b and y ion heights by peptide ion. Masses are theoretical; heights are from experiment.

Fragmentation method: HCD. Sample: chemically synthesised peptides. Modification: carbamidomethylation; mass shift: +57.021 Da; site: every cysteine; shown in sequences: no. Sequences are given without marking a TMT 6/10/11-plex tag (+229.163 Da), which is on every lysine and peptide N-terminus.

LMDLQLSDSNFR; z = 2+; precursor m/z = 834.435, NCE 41
| 175.119 | 0.47 | <y1>
| 322.187 | 0.11 | <y2>
| 343.254 | 0.50 | <b1>
| 436.230 | 0.06 | <y3>
| 474.295 | 0.20 | <b2>
| 523.262 | 1.00 | <y4>
| 589.322 | 0.98 | <b3>
| 638.289 | 0.05 | <y5>
| 702.406 | 0.33 | <b4>
| 725.321 | 0.08 | <y6>
| 830.464 | 0.43 | <b5>
| 838.405 | 0.09 | <y7>
| 943.548 | 0.08 | <b6>
| 966.464 | 0.06 | <y8>
| 1030.580 | 0.02 | <b7>
| 1079.548 | 0.37 | <y9>
| 1145.607 | 0.07 | <b8>
| 1194.575 | 0.08 | <y10>
| 1325.615 | 0.10 | <y11>

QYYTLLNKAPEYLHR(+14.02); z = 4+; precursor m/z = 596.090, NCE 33
| 189.135 | 0.23 | <y1>
| 301.674 | 0.03 | <y4^2>
| 326.194 | 0.10 | <y2>
| 358.229 | 0.21 | <b1>
| 414.722 | 0.30 | <y6^2>
| 439.278 | 0.10 | <y3>
| 450.240 | 0.07 | <y7^2>
| 495.291 | 0.16 | <y10^3>
| 521.292 | 0.53 | <b2>
| 602.341 | 0.20 | <y4>
| 628.869 | 0.18 | <y8^2>
| 684.355 | 0.29 | <b3>
| 685.891 | 0.66 | <y9^2>
| 731.383 | 0.13 | <y5>
| 741.940 | 0.18 | <b8^2>
| 742.433 | 0.74 | <y10^2>
| 777.458 | 0.15 | <b9^2>
| 785.403 | 0.69 | <b4>
| 798.975 | 0.12 | <y11^2>
| 828.436 | 1.00 | <y6>
| 849.499 | 0.09 | <y12^2>
| 898.487 | 0.47 | <b5>
| 899.473 | 0.56 | <y7>
| 1011.571 | 0.03 | <b6>

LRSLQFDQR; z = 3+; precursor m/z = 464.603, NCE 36
| 175.119 | 0.17 | <y1>
| 250.181 | 0.09 | <b2^2>
| 283.140 | 0.01 | <y4^2>
| 293.697 | 0.04 | <b3^2>
| 303.178 | 1.00 | <y2>
| 343.254 | 0.04 | <b1>
| 350.239 | 0.03 | <b4^2>
| 414.269 | 0.19 | <b5^2>
| 418.204 | 0.07 | <y3>
| 487.803 | 0.07 | <b6^2>
| 545.316 | 0.97 | <b7^2>
| 565.273 | 0.15 | <y4>
| 609.346 | 0.07 | <b8^2>
| 693.331 | 0.09 | <y5>
| 699.471 | 0.03 | <b4>
| 806.416 | 0.03 | <y6>
| 827.530 | 0.04 | <b5>
| 893.448 | 0.05 | <y7>
| 1089.625 | 0.01 | <b7>